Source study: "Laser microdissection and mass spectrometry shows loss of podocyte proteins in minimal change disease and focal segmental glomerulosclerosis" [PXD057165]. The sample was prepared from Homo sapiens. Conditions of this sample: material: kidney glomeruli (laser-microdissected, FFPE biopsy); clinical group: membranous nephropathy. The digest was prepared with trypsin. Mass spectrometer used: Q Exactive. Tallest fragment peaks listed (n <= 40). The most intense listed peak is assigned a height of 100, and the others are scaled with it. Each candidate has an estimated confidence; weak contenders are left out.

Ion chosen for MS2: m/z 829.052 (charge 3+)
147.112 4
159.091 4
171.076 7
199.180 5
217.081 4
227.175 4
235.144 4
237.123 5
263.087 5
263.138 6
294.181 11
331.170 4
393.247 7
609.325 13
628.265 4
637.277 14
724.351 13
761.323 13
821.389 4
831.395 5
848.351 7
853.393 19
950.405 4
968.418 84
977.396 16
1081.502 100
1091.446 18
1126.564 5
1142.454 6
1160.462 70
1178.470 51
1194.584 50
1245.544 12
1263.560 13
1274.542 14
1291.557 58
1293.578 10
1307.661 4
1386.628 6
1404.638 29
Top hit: SSRPSMDSEGGSLLLDEDSEVFK (very high)
Molecular formula: C103H165N27O42S | Theoretical neutral mass: 2484.1326 Da | Share of listed intensity explained: 89% | Bond coverage: 15 of 22 | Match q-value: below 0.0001 | Taxon: Homo sapiens | Neutral mass: 2484.134 Da | Order not fixed by the main ion series: S1-R3, P4-D7, S19-E20
Fragment annotation:
ion	m/z
y1+	147.112
int. LL-CO	199.180
int. SE	217.081
int. LL	227.175
y2+	294.181
b3+	331.170
y3+	393.247
y5+	609.325
b13-H2O++	637.277
y6+	724.351
b7+	761.323
b8+	848.351
y7+	853.393
y8-H2O+	950.405
y8+	968.418
b9+	977.396
y9+	1081.502
b11+	1091.446
b12-H2O+	1160.462
b12+	1178.470
y10+	1194.584
a13+	1263.560
b13-NH3+	1274.542
b13+	1291.557
y11+	1307.661
b14-H2O+	1386.628
b14+	1404.638